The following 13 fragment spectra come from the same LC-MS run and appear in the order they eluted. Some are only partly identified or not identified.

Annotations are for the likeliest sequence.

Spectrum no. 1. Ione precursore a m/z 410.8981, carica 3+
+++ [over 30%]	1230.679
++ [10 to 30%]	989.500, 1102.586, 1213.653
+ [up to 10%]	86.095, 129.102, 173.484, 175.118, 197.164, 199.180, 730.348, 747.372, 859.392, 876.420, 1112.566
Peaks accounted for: immonium L/I = 86.095; y1 = 175.118; y6-NH3 = 730.348; y6 = 747.372; y7-NH3 = 859.392; y7 = 876.420; y8 = 989.500; y9 = 1102.586; parent = 1230.679
Ranked matches:
1. KLIETGERER (prob. 99%)
Intensity explained: 84%
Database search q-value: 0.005
Residues whose order the peaks leave open: T5-E9

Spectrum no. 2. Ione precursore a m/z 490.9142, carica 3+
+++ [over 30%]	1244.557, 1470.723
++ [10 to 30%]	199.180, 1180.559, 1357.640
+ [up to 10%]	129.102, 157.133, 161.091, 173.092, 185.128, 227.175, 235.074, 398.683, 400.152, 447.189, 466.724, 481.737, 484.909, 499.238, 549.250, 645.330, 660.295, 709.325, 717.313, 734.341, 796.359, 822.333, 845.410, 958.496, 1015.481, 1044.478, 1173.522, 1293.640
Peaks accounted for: internal LA-CO = 157.133; internal LA = 185.128; a2 = 199.180; b2 = 227.175; internal SM[+15.9949] = 235.074; y3 = 400.152; parent-H2O³⁺ = 484.909; y9 = 1044.478; y10 = 1173.522; y11-CH4SO = 1180.559; y11 = 1244.557; y12-CH4SO = 1293.640; y12 = 1357.640; parent = 1470.723
Ranked matches:
1. LLAESRSEGKSM[+15.9949]F (prob. 90%)
Intensity explained: 85%
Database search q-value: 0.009
Residues whose order the peaks leave open: S5-K10, S11-F13

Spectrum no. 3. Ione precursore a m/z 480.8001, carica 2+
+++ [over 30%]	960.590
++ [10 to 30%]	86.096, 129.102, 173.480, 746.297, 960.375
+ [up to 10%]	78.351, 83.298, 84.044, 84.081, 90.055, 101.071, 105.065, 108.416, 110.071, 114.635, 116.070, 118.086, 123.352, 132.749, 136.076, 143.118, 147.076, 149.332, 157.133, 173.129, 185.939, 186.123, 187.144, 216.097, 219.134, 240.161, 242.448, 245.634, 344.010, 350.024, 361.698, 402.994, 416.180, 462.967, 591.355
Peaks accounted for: -
Ranked matches: unknown

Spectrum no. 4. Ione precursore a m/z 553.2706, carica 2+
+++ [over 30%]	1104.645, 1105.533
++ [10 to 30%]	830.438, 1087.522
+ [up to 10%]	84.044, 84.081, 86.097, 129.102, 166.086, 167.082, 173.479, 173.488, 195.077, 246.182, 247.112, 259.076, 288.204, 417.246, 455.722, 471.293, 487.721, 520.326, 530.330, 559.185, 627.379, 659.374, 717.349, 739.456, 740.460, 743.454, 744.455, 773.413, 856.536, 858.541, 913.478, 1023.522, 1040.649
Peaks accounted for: immonium E-H2O = 84.044; immonium L/I = 86.097; b2-NH3 = 259.076; y2 = 288.204; y3 = 417.246; b8²⁺ = 487.721; y4 = 530.330; b5-NH3 = 559.185; y5 = 659.374; y6 = 773.413; y7 = 830.438; y8-CH4SO = 913.478; parent = 1105.533
Ranked matches:
1. QM[+15.9949]GNELERL (prob. 90%)
Intensity explained: 36%
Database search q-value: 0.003
Residues whose order the peaks leave open: Q1-M2

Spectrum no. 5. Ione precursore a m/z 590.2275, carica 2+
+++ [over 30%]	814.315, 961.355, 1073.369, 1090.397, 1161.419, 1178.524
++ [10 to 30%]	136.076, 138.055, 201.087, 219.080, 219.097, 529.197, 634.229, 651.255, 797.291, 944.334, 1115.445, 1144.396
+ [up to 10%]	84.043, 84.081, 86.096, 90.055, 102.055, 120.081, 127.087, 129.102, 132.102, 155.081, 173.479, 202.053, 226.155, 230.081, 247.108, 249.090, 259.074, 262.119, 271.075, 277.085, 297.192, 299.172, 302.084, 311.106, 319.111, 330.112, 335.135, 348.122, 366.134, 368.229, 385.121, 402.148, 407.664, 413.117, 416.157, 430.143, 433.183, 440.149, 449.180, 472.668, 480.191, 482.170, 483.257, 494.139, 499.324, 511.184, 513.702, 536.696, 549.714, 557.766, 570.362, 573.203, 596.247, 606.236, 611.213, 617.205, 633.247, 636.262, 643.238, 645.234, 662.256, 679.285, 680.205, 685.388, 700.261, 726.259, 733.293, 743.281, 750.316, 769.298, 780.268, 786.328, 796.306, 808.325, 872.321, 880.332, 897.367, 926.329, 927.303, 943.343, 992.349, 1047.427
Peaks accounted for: -
Ranked matches: no reliable match

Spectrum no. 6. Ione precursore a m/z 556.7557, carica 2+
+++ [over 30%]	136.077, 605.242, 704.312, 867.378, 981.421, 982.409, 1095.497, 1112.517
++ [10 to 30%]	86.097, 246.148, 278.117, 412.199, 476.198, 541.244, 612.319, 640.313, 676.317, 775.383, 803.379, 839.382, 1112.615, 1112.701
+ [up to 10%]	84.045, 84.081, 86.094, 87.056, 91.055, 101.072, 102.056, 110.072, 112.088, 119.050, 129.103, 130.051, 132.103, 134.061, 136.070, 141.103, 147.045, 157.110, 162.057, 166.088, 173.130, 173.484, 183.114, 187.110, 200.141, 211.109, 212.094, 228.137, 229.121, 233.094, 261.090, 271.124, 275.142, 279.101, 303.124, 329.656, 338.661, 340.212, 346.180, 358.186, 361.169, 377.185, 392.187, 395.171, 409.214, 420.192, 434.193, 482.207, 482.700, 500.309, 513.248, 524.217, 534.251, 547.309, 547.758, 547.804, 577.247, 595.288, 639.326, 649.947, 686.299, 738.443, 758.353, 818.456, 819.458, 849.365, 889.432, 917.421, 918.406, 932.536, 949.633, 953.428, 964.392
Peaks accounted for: immonium E-H2O = 84.045; immonium L/I = 86.097; immonium N = 87.056; immonium E = 102.056; immonium R-NH3 = 112.088; y1 = 132.103; immonium Y = 136.077; y2-H2O = 228.137; y2-NH3 = 229.121; y2 = 246.148; internal YN = 278.117; b5²⁺ = 303.124; b3 = 361.169; internal VYN = 377.185; y3-NH3 = 392.187; y3 = 409.214; b4-CH4SO = 412.199; b7²⁺ = 434.193; b4 = 476.198; b8-H2O²⁺ = 482.207; b8-NH3²⁺ = 482.700; b5-CH4SO = 541.244; parent-H2O²⁺ = 547.758; a5 = 577.247; b5 = 605.242; b6-CH4SO = 640.313; a6 = 676.317; b6-H2O = 686.299; b6 = 704.312; b7-CH4SO = 803.379; a7 = 839.382; b7-H2O = 849.365; b7 = 867.378; b8-CH4SO = 917.421; a8 = 953.428; b8-NH3 = 964.392; b8 = 981.421; parent = 1112.517
Ranked matches:
1. RGM[+15.9949]DEVYNL (prob. 95%)
Intensity explained: 69%
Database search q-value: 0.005
Residues whose order the peaks leave open: R1-M3

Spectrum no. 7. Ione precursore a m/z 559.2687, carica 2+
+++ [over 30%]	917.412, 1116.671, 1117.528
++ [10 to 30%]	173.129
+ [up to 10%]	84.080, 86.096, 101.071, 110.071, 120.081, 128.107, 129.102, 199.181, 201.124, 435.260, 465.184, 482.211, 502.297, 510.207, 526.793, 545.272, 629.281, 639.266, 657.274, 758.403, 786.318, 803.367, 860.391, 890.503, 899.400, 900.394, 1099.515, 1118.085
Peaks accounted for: immonium L/I = 86.096; immonium H = 110.071; immonium F = 120.081; a2 = 173.129; b2 = 201.124; y4 = 545.272; y7 = 803.367; y8 = 860.391; y9-H2O = 899.400; y9-NH3 = 900.394; y9 = 917.412; parent = 1117.528
Ranked matches:
1. TVGGSNGHFEL (prob. 90%)
Intensity explained: 62%
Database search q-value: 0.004
Residues whose order the peaks leave open: T1-V2, S5-G7, H8-L11

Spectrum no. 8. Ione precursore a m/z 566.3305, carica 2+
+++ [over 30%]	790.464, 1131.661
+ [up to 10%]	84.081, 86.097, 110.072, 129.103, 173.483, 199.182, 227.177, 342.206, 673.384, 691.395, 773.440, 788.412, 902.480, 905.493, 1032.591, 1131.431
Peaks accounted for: immonium K-NH3 = 84.081; immonium L/I = 86.097; a2 = 199.182; b2 = 227.177; b3 = 342.206; y7-NH3 = 773.440; y7 = 790.464; y8 = 905.493
Ranked matches:
1. LLDPGRFSKV (prob. 50%)
2. LLDVRFQQI (prob. 10%)
The evidence is split between these peptides.

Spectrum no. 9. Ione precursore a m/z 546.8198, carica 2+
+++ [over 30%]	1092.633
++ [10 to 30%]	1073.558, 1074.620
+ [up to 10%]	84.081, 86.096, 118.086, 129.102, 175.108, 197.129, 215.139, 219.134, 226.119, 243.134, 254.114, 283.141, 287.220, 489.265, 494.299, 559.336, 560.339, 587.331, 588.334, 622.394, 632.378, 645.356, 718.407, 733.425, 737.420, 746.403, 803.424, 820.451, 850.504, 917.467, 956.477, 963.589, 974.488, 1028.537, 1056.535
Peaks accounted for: immonium K-NH3 = 84.081; immonium L/I = 86.096; y1 = 118.086; a2 = 215.139; y2 = 219.134; b2 = 243.134; y4 = 494.299; y5 = 622.394; y6 = 737.420; y7 = 850.504; y8 = 963.589; parent = 1092.633
Ranked matches:
1. EILDKKFTV (prob. 90%)
Intensity explained: 60%
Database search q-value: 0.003
Residues whose order the peaks leave open: K6-F7

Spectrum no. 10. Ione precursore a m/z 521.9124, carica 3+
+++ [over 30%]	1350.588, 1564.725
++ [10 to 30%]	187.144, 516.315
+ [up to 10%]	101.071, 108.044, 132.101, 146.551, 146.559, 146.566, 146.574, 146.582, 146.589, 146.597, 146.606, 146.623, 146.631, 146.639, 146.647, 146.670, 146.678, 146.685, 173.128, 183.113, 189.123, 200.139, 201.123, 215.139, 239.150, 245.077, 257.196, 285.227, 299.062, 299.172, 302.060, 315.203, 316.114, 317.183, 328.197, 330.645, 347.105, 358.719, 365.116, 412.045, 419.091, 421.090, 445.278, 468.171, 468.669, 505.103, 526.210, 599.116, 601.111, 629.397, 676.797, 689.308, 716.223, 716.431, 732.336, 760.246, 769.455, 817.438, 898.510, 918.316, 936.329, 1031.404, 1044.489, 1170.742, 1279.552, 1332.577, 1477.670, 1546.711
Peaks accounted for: -
Ranked matches: none found

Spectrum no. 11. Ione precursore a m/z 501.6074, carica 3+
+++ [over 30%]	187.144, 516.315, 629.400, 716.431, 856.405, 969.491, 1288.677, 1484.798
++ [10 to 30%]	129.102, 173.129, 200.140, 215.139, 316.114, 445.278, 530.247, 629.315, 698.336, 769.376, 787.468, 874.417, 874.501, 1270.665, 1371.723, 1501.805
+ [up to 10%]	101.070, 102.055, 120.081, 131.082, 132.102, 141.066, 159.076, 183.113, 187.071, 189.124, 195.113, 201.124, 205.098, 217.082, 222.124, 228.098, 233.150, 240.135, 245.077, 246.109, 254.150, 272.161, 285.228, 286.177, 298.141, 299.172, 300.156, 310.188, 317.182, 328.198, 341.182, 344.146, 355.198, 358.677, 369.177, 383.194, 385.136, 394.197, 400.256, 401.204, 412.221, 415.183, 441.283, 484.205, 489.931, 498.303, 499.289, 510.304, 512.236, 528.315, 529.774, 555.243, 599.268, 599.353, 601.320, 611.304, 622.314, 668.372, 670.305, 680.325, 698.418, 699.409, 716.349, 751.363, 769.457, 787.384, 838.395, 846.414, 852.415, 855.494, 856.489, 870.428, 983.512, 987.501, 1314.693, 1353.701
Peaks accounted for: -
Ranked matches: unidentified

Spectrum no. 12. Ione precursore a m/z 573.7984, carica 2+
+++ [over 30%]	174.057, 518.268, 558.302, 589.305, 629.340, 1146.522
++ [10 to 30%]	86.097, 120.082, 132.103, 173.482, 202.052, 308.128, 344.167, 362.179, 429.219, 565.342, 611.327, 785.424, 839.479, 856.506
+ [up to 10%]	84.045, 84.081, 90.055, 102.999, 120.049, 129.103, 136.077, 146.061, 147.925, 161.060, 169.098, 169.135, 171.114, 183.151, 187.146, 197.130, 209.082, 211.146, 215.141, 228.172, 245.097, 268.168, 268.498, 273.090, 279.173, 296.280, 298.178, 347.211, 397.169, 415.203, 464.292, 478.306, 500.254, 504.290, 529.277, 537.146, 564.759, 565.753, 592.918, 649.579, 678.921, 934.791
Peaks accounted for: -
Ranked matches: unassigned

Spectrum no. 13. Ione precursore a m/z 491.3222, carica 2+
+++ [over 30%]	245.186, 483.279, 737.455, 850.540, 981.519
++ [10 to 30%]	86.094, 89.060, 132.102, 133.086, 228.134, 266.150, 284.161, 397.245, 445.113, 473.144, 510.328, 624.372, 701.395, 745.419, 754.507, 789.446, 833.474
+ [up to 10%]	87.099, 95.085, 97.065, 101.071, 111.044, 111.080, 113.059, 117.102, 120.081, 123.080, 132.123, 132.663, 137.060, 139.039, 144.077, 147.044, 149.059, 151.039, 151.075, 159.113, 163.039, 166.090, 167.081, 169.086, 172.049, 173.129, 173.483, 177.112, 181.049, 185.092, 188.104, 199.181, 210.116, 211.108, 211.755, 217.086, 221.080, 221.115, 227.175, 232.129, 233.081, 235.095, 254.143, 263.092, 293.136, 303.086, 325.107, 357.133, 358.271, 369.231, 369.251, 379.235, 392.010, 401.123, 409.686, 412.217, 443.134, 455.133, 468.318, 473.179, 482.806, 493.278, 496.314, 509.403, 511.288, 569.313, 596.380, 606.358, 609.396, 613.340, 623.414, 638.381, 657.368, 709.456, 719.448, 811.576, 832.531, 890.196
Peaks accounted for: immonium Q = 101.071; y1 = 132.102; b2-NH3 = 211.108; y2-H2O = 227.175; b2 = 228.134; y2 = 245.186; internal PSV-H2O = 266.150; internal PSV = 284.161; y3 = 358.271; internal PSVI = 397.245; b4 = 412.217; parent-NH3²⁺ = 482.806; b5-H2O = 493.278; internal PSVII = 510.328; b5 = 511.288; a6 = 596.380; b6-H2O = 606.358; internal PSVIIL = 623.414; b6 = 624.372; a7 = 709.456; b7-H2O = 719.448; b7 = 737.455; y7 = 754.507; b8-H2O = 832.531; b8 = 850.540
Ranked matches:
1. VQPSVIILL (prob. 95%)
Intensity explained: 47%
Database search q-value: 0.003
Residues whose order the peaks leave open: V1-Q2, P3-S4

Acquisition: Taxon: Homo sapiens. The samples were not digested with a protease. Measurements were performed with Orbitrap Fusion as the instrument.